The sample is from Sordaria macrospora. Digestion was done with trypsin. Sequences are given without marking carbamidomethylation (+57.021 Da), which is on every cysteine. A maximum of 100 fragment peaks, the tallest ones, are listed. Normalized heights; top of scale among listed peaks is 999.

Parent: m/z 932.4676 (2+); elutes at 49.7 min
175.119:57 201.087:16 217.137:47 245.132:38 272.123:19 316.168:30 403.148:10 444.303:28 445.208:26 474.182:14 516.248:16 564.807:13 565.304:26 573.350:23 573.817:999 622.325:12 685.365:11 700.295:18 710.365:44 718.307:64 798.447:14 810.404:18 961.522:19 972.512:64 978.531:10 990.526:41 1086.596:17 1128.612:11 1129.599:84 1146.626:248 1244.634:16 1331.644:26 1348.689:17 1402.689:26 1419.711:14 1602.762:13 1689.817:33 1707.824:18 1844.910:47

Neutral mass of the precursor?
The m/z less the proton mass (1.00728), all multiplied by 2, is 1862.921 Da.

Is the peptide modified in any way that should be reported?
No modifications to list.

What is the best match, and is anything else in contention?
MLAEASDPAYLEEIRR (99%)

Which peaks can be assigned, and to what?
mz,ion
175.12,y1
201.09,internal AE
217.14,a2
245.13,b2
272.12,internal AEA
316.17,b3
403.15,internal EASD
444.30,y3
445.21,b4
516.25,b5
564.81,y9-H2O++
565.30,y9-NH3++
573.35,y4
573.82,y9++
622.33,y10-H2O++
685.37,y5-NH3
700.30,b7-H2O
710.37,y12++
718.31,b7
798.45,y6-NH3
810.40,y14++
978.53,y7
1128.61,y9-H2O
1129.60,y9-NH3
1146.63,y9
1244.63,y10-NH3
1348.69,y11
1402.69,y12-NH3
1419.71,y12
1602.76,y14-NH3
1689.82,b15